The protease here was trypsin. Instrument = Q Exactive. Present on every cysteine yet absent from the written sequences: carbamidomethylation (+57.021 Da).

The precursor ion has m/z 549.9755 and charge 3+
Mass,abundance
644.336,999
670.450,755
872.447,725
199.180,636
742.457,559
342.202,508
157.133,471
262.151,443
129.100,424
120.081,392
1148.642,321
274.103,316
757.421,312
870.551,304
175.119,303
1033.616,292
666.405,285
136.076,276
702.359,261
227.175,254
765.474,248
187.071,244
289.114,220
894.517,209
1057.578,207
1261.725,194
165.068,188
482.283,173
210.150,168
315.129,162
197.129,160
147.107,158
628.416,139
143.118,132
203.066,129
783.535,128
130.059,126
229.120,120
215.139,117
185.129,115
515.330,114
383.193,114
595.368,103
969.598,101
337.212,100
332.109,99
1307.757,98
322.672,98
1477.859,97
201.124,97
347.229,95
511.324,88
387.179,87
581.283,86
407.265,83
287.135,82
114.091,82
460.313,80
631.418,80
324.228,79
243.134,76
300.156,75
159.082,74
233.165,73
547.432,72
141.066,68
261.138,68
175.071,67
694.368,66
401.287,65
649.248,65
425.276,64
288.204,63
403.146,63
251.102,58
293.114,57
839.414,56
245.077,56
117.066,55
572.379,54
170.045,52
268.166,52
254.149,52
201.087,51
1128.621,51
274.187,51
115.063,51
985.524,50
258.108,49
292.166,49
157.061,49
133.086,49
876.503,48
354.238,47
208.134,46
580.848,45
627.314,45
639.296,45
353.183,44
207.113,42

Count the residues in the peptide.
14 amino acid residues.

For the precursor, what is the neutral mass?
Neutral mass = 3 × (m/z − 1.00728) = 1646.905 Da.

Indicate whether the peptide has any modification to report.
No modifications to list.

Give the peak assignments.
175.119 (y1 +R), 288.204 (y2 +L), 401.287 (y3 +L), 515.330 (y4 +N), 628.416 (y5 +I), 742.457 (y6 +N), 870.551 (y7 +K), 1033.616 (y8 +Y), 1148.642 (y9 +D), 1261.725 (y10 +I), 274.103 (b3 +SGE), 117.066 (a2), 136.076 (immonium Y)

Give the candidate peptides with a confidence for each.
  SGEIIDYKNINLLR (0.99)
Apparently also in the isolation window: AISDEAYEVALGHIR (3+), giving 185.129 (b2), 482.283 (y4), 595.368 (y5), 666.405 (y6), 765.474 (y7), 894.517 (y8), 1057.578 (y9), 1128.621 (y10)